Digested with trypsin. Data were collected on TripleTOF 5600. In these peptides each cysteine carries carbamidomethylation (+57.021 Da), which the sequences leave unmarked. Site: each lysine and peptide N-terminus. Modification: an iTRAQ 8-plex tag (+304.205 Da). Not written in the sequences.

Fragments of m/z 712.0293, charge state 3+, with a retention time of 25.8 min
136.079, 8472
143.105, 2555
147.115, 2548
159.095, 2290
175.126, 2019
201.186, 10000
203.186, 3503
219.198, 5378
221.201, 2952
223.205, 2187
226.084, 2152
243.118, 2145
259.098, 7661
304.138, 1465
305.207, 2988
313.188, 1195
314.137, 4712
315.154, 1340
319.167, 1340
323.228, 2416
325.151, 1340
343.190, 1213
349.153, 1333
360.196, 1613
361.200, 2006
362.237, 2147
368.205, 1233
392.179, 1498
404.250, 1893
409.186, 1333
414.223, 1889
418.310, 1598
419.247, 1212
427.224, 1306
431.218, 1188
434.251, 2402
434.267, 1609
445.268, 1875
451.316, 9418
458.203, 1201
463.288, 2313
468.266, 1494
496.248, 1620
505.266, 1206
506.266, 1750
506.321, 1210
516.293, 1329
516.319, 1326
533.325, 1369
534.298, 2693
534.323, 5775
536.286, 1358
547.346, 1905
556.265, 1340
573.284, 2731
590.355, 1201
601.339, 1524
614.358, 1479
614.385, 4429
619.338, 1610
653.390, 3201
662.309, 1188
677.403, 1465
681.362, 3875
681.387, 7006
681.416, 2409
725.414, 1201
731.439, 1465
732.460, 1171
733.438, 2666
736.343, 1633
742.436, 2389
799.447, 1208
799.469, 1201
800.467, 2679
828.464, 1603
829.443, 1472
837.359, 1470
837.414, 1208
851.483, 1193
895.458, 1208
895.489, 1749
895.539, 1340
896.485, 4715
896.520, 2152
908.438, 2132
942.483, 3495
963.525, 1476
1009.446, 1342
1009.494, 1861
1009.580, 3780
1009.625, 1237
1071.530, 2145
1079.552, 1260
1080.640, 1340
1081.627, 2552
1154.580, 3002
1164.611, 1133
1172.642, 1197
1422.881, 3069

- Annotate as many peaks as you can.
  imm(Y) 136.079, int. YGQ 349.153, b1 362.237, int. FFN 409.186, b2-H2O 445.268, y1 451.316, b2 463.288, a3 506.321, b3-H2O 516.319, b3 534.323, y2 614.385, b4 681.387, y3-NH3 725.414, y3 742.436, y4 799.469, a5 800.467, b5 828.464, b6 942.483, b7 1071.530, b8-H2O 1154.580

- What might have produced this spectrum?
  GTAFFNETYGQYK - 0.99

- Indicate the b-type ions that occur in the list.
  b1, b2, b3, b4, b5, b6 and b7.